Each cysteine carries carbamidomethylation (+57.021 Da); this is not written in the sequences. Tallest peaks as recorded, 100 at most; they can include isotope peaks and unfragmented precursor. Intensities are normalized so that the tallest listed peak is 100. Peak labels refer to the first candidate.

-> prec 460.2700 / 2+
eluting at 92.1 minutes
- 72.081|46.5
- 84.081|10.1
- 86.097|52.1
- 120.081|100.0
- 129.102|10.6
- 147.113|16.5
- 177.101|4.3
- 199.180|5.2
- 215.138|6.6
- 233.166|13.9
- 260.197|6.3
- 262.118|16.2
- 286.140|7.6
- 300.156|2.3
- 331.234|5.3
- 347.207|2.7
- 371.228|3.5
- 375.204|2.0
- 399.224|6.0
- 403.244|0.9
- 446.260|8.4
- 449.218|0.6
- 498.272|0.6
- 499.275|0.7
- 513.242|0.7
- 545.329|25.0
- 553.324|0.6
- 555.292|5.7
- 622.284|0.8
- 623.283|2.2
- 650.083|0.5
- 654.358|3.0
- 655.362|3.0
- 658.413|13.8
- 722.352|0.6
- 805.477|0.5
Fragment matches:
| m/z | ion |
|---|---|
| 147.113 | y1 +K |
| 260.197 | y2 +I |
| 331.234 | y3 +A |
| 446.260 | y4 +D |
| 545.329 | y5 +V |
| 658.413 | y6 +L |
| 805.477 | y7 +F |
| 403.244 | y7^2 |
| 262.118 | b3 +GGF |
| 375.204 | b4 +L |
| 129.102 | y1-H2O |
| 347.207 | a4 |
| 286.140 | internal VDA |
| 300.156 | internal DAI |
| 399.224 | internal LVDA |
| 72.081 | imm(V) |
| 84.081 | imm(K-NH3) |
| 86.097 | imm(L/I) |
| 120.081 | imm(F) |
Possible sequences:
- GGFLVDAIK (confidence 0.90)
Modified residues: none | Calculated monoisotopic mass: 918.5175 Da | Share of listed intensity explained: 86% | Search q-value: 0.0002 | Protein: Glutathione peroxidase 2 (gpx-2, O62327) | Residues: 116-124 | Species: Caenorhabditis elegans | Observed mass: 918.525 Da | Residues whose order the peaks leave open: none
Probable second peptide in the scan: DKYGSAVVGGFFK, charge 3, m/z 458.91; its peaks: y4 498.272, y5 555.292, b6 622.284, y6 654.358

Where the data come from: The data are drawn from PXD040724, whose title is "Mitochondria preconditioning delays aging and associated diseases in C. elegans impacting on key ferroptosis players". The sample material stems from Caenorhabditis elegans. Experimental condition: material: whole worms; extract: tryptic digest of worm lysate. Proteolysis: trypsin. Mass spectrometer: Q Exactive.